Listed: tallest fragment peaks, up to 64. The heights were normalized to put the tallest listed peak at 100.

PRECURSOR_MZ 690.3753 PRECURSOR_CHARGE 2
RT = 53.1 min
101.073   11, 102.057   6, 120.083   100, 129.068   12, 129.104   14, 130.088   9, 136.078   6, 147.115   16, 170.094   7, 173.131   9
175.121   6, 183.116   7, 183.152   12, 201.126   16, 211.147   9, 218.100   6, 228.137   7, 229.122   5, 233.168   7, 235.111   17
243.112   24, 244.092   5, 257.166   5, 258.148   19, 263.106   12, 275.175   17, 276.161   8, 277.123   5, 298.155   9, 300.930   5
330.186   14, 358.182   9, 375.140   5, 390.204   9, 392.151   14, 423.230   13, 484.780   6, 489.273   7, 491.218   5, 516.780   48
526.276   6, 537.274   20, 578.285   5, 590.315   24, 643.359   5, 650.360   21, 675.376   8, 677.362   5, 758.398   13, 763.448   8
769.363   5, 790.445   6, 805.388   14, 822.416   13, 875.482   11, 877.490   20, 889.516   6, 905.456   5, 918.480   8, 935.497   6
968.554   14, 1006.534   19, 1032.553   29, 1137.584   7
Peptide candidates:
#1 ISFPIM[Oxidation]SVVDQK [confident, 99%]
PTMs: oxidation on M6 | Molecular formula: C62H102N14O19S | Precursor mass error: +14.1 ppm | Matched intensity: 59% | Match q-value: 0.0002 | Neutral mass: 1378.736 Da
Identified fragments:
101.073,imm Q
120.083,imm F
129.104,y(1)-H2O
130.088,y(1)-NH3
147.115,y(1)
173.131,a(2)
183.116,b(2)-H2O
183.152,internal PI-CO
201.126,b(2)
211.147,internal PI
235.111,internal SF
257.166,y(2)-H2O
258.148,y(2)-NH3
275.175,y(2)
330.186,b(3)-H2O
358.182,internal PIM[Oxidation]
390.204,y(3)
484.780,y(9)-CH4SO++
489.273,y(4)
516.780,y(9)++
590.315,y(10)++
643.359,internal PIM[Oxidation]SVV
675.376,y(6)
805.388,y(7)-NH3
822.416,y(7)
918.480,y(8)-NH3
935.497,y(8)
968.554,y(9)-CH4SO
1032.553,y(9)
Probable second peptide in the scan: GANMENILNFEK (2+), giving b(2) 129.068, b(3) 243.112, y(2) 276.161, y(3) 423.230, y(4) 537.274, y(5) 650.360, y(6) 763.448, y(7) 877.490, y(8) 1006.534

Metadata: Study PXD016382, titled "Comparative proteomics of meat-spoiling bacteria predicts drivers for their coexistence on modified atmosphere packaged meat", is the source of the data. Sample conditions: material: bacterial cells; medium: meat simulation medium; time: exponential growth phase. Digest: trypsin. The mass spectrometer used was Q Exactive HF-X, with HCD as the fragmentation method.